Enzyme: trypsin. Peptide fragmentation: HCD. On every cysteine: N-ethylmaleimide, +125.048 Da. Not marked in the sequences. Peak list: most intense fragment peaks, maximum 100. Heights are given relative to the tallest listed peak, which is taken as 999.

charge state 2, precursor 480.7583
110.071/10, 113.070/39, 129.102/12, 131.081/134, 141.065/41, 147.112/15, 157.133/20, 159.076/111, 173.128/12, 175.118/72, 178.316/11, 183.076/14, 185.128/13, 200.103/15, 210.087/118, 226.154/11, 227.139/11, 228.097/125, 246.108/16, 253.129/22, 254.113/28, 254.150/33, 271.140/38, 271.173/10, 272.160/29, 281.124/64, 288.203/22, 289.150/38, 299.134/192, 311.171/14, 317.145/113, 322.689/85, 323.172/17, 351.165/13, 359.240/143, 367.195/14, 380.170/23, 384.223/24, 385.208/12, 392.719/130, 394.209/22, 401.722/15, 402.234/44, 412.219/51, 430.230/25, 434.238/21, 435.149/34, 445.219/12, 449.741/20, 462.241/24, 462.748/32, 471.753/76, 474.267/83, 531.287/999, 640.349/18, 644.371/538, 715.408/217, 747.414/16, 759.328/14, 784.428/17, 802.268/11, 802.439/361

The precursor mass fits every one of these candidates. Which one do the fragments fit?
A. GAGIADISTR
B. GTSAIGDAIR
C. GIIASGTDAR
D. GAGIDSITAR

Option B. The matched b and y ions number 1 for A, 14 for B, 1 for C and 1 for D.

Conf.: very strong
Fragment ions: 175.118 [y1], 288.203 [y2], 359.240 [y3], 474.267 [y4], 531.287 [y5], 644.371 [y6], 322.689 [y6^2], 715.408 [y7], 802.439 [y8], 401.722 [y8^2], 159.076 [b2], 246.108 [b3], 317.145 [b4], 430.230 [b5], 271.173 [y2-NH3], 784.428 [y8-H2O], 392.719 [y8-H2O^2], 141.065 [b2-H2O], 228.097 [b3-H2O], 299.134 [b4-H2O], 412.219 [b5-H2O], 131.081 [a2], 289.150 [a4], 402.234 [a5], 471.753 [precursor-H2O^2], 157.133 [AI-CO internal], 185.128 [AI internal], 254.150 [SAI-H2O internal], 272.160 [SAI internal]